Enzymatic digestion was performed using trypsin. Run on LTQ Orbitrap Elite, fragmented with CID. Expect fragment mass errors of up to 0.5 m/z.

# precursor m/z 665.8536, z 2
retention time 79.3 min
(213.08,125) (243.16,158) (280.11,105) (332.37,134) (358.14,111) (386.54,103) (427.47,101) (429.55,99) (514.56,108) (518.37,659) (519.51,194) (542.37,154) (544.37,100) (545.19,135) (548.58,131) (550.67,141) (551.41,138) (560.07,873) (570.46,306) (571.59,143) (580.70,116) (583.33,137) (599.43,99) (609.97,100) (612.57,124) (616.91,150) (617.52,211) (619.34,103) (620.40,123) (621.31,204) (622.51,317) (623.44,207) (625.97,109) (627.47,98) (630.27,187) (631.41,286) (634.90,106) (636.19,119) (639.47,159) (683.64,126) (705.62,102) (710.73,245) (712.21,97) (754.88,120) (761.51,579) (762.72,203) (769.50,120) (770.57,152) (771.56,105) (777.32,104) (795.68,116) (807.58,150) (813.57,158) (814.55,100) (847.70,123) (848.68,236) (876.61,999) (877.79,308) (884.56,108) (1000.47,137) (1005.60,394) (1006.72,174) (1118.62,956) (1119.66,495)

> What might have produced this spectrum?
LVLEDGSVWNAK
Match probability: 0.99
Runners-up: n/a

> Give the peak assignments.
332.37 y3 +NAK | 518.37 y4 +W | 617.52 y5 +V | 761.51 y7 +GS | 876.61 y8 +D | 1005.60 y9 +E | 1118.62 y10 +L | 560.07 y10(2+) | 570.46 b5 | 627.47 b6 +G | 813.57 b8 +SV | 427.47 a4 | 542.37 a5 | 599.43 y5-H2O or a6 | 519.51 y4 iso1 | 571.59 b5 iso1 | 814.55 b8 iso1 | 877.79 y8 iso1 | 1006.72 y9 iso1 | 1119.66 y10 iso1